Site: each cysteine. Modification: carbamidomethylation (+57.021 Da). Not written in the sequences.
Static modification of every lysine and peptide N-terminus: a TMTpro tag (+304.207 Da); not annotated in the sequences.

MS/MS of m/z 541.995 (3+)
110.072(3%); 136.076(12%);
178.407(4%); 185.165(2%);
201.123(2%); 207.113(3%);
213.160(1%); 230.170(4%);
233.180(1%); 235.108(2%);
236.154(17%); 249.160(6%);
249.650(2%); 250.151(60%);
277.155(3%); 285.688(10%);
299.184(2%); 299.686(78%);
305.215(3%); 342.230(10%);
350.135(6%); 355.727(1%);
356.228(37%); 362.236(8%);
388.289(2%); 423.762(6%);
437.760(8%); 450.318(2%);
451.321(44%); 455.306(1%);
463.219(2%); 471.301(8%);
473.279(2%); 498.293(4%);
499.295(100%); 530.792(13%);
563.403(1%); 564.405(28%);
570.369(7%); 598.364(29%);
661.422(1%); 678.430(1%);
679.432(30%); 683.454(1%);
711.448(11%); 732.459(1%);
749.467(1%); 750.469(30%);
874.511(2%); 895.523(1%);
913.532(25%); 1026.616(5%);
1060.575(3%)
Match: GHVLYADIK
Posterior probability: 99%
Molecular formula: C63[13C]14H124N14[15N]4O19
Calculated monoisotopic mass: 1622.9641 Da
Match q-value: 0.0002
Protein match: Heterogeneous nuclear ribonucleoprotein M (HNRNPM, P52272)
Neutral mass: 1622.963 Da
Order not shown by the fragments: none
Matched peaks: y1 = 451.32; y2 = 564.41; y3 = 679.43; y4 = 750.47; y5 = 913.53; y6 = 1026.62; b1 = 362.24; b2 = 499.30; b2^2+ = 250.15; b3 = 598.36; b3^2+ = 299.69; b4 = 711.45; b4^2+ = 356.23; b5 = 874.51; b5^2+ = 437.76; b6^2+ = 473.28; b7 = 1060.58; b7^2+ = 530.79; y3-18 = 661.42; y4-18 = 732.46; y5-18 = 895.52; a2 = 471.30; a3 = 570.37; a4 = 683.45; internal VL-28 = 185.17; internal YA-28 = 207.11; internal VL = 213.16; internal YA = 235.11; internal LY-28 = 249.16; internal LY = 277.16; internal YAD = 350.14; internal LYAD = 463.22; imm. H = 110.07; imm. Y = 136.08; cleaved tag = 305.22

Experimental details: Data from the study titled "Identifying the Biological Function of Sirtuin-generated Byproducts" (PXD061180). Sample source (organism): Homo sapiens. Sample details: strain: HCT116; material: cell lysate; extract: soluble fraction after 48-58 °C heat gradient; multiplexed treatments: water control, O-acetyl-ADP-ribose, ADP-ribose, nicotinamide, NAD, AMP (1 mM each). enzyme=trypsin. Acquired on Orbitrap Fusion Lumos with HCD.